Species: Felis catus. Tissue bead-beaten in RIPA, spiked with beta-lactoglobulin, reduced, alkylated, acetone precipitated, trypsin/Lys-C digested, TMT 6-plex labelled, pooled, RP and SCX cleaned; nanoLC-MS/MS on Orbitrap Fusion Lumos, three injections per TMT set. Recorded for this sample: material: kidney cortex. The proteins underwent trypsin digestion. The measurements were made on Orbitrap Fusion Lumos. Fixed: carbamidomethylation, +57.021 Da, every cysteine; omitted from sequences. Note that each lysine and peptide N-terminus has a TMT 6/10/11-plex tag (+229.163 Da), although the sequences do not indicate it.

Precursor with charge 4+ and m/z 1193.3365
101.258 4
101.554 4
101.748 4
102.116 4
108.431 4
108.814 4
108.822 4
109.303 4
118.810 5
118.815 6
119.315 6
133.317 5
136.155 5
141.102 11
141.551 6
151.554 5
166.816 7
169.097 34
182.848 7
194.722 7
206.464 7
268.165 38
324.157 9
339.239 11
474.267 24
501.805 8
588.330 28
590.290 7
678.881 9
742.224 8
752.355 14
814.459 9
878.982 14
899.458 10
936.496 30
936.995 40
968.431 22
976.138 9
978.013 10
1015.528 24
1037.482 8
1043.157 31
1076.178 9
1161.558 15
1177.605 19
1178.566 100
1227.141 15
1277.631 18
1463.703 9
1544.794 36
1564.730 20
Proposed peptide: RSDGKPEQATVEDTGPPEVNEDDSDVPAVVPLSEYDAVER (prob. 0.90)
Calculated monoisotopic mass: 4769.3197 Da
Backbone bonds with an ion: 14 of 39
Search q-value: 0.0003
From protein: A kinase-anchoring proteins AKAP-5 and AKAP-12 calmodulin (CaM)-binding domain-containing protein (AKAP12, A0ABI7Y1Y1)
Stretches of unproven order: R1-D3, G4-K5, P6-Q8, A9-V11, T14-G15, P16-D25, P27-V29, P31-L32, S33-E34, Y35-D36, A37-R40
Annotated peaks: 141.10 [PA-CO internal]; 169.10 [PA internal]; 268.17 [VPA internal]; 474.27 [y4]; 501.81 [b5 2+]; 588.33 [b3]; 678.88 [b8 2+]; 752.36 [y6]; 814.46 [b11 2+]; 878.98 [b12 2+]; 936.50 [b13 2+]; 937.00 [b13 2+ M+1]; 968.43 [y8]; 978.01 [b14-H2O 2+]; 1015.53 [b15 2+]; 1043.16 [b25 3+]; 1076.18 [b26 3+]; 1178.57 [y10]; 1277.63 [y11]; 1544.79 [y14]